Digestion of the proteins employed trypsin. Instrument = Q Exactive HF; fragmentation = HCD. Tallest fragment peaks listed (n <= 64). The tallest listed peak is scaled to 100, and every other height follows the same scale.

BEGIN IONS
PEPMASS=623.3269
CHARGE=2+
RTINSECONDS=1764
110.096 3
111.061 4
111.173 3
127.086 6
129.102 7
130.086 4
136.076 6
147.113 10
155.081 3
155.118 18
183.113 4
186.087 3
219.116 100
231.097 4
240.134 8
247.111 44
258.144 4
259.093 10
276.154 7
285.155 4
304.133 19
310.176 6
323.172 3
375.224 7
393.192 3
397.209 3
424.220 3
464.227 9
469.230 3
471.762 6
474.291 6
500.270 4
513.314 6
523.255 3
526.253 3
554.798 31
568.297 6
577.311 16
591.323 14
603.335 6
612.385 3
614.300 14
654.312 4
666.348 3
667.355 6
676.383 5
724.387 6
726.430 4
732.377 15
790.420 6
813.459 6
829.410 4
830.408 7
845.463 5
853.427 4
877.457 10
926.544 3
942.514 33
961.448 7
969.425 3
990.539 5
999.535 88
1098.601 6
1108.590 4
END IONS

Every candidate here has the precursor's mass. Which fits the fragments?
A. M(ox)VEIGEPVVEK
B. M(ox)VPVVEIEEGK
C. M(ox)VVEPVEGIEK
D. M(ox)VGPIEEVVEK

(D)

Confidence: near certain, 99%
Fragment ions: internal GP-CO 127.086, y_1-H2O 129.102, y_1-NH3 130.086, y_1 147.113, internal GP 155.081, b_2-CH4SO 183.113, a_2 219.116, internal EE-CO 231.097, b_3-CH4SO 240.134, b_2 247.111, y_2-H2O 258.144, internal EE 259.093, y_2 276.154, b_3 304.133, y_3 375.224, internal GPIE 397.209, internal PIEE 469.230, y_8(2+) 471.762, y_4 474.291, y_9(2+) 500.270, internal PIEEV 568.297, p-CH4SO(2+) 591.323, y_5 603.335, y_6 732.377, y_7 845.463, y_8 942.514, y_9 999.535, y_10 1098.601